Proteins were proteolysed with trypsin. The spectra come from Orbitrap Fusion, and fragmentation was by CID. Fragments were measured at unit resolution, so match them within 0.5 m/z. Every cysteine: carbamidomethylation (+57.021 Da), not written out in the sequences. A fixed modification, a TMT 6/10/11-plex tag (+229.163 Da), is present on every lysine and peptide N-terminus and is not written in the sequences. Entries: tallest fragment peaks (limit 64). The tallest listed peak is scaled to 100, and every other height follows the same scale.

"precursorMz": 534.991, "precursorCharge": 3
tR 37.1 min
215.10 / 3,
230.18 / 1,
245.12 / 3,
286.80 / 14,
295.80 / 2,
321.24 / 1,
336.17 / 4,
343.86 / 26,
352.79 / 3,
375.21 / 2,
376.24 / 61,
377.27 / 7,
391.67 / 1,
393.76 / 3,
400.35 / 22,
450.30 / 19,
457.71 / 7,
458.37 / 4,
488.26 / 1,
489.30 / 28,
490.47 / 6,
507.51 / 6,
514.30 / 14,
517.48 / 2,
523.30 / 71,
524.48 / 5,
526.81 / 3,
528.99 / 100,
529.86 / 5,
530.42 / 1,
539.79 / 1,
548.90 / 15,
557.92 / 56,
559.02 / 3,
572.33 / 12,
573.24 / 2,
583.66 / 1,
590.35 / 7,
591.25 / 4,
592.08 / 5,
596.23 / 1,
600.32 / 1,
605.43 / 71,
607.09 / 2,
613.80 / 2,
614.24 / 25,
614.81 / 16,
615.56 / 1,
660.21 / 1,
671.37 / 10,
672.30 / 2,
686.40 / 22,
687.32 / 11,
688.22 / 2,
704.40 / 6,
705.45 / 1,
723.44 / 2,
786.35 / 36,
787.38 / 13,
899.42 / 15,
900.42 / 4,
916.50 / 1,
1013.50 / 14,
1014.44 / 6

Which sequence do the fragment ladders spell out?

With m/z 534.991 and charge 3+, the precursor has a neutral mass of 1601.951 Da.

Here is the y series, read from the C-terminus and starting from water plus a proton (19.018):
y1 376.24: +357.22 = K(+229.16)
y2 489.30: +113.06 = L/I
y3 590.35: +101.05 = T
y4 704.40: +114.05 = N
Last y ion to whole peptide (MH+): 898.56 = an unread stretch

b series, N-terminal end first, starting from the mass of a proton (1.007):
b ion 572.33: +571.32 = a mass that would fit R + W, after taking off the terminal +229.16
b ion 671.37: +99.04 = V
b ion 786.35: +114.98 = D
b ion 899.42: +113.07 = L/I
b ion 1013.50: +114.08 = N
Gap from the last b ion to MH+ - H2O: 571.45 = an unread stretch

That gives [571.32]VDLNTLK; these steps do not settle the rest. I and L are not distinguished.

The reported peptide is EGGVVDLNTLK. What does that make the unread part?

- (tmt)-EGGV: calculated 571.317, observed 571.32
Total: 1601.939 Da calculated, 1601.951 Da from the precursor.

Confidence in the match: high
What each peak is:
m/z 245.12: y2 2+
m/z 286.80: b4 2+ or y3-H2O 2+
m/z 336.17: b5 2+
m/z 352.79: y4 2+
m/z 376.24: y1
m/z 377.27: y1 isotope
m/z 393.76: b6 2+
m/z 400.35: y5-H2O 2+
m/z 450.30: b7 2+
m/z 457.71: y6-H2O 2+
m/z 489.30: y2
m/z 490.47: y2 isotope
m/z 528.99: precursor-H2O 3+
m/z 548.90: b9-H2O 2+
m/z 557.92: b9 2+
m/z 572.33: b4
m/z 573.24: b4 isotope
m/z 590.35: y3
m/z 591.25: y3 isotope
m/z 605.43: b10-H2O 2+
m/z 614.81: b10 2+
m/z 671.37: b5
m/z 672.30: b5 isotope
m/z 686.40: y4-H2O
m/z 687.32: y4-H2O isotope
m/z 704.40: y4
m/z 705.45: y4 isotope
m/z 786.35: b6
m/z 787.38: b6 isotope
m/z 899.42: b7
m/z 900.42: b7 isotope
m/z 1013.50: b8
m/z 1014.44: b8 isotope